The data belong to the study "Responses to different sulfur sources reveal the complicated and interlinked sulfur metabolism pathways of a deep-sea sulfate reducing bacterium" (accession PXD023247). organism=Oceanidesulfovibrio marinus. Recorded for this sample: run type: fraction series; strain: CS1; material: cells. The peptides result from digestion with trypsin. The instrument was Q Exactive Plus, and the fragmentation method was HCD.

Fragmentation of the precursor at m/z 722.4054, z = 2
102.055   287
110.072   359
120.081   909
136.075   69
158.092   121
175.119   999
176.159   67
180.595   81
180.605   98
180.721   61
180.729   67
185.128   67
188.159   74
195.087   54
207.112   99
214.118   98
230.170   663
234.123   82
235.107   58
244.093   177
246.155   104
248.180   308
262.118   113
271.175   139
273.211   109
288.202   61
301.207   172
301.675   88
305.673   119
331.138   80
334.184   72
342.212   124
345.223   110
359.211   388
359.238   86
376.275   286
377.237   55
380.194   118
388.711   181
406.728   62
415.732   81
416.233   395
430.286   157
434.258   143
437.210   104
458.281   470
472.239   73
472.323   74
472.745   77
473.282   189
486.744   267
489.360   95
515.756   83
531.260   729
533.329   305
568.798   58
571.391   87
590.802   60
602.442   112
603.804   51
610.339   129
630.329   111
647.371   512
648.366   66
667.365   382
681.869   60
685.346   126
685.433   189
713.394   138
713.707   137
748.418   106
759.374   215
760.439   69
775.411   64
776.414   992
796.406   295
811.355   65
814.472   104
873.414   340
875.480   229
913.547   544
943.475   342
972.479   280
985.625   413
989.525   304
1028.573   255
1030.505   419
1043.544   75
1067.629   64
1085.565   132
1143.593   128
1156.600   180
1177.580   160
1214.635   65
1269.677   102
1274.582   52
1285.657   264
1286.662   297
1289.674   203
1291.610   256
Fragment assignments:
175.119: y1 +R
288.202: y2 +L
359.238: y3 +A
472.323: y4 +L
571.391: y5 +V
685.433: y6 +N
814.472: y7 +E
913.547: y8 +V
1028.573: y9 +D
1143.593: y10 +N[Deamidated]
301.207: b1 +[TMT6plex]-A
416.233: b2 +N[Deamidated]
531.260: b3 +D
630.329: b4 +V
759.374: b5 +E
873.414: b6 +N
972.479: b7 +V
1085.565: b8 +L
1156.600: b9 +A
1269.677: b10 +L
158.092: y1-17
271.175: y2-17
342.212: y3-17
273.211: a1
713.394: prec-18^2
102.055: imm(E)
230.170: intact tag
Peptide call: [TMT6plex]-AN[Deamidated]DVENVLALR, 0.99
Mods: a TMT 6/10/11-plex tag on the N-terminus and deamidation on N2
Chemical formula: C59[13C]4H107N16[15N]O21
Matched intensity: 34%
Bonds covered: 10 of 10
Organism: Oceanidesulfovibrio marinus
Measured neutral mass: 1442.796 Da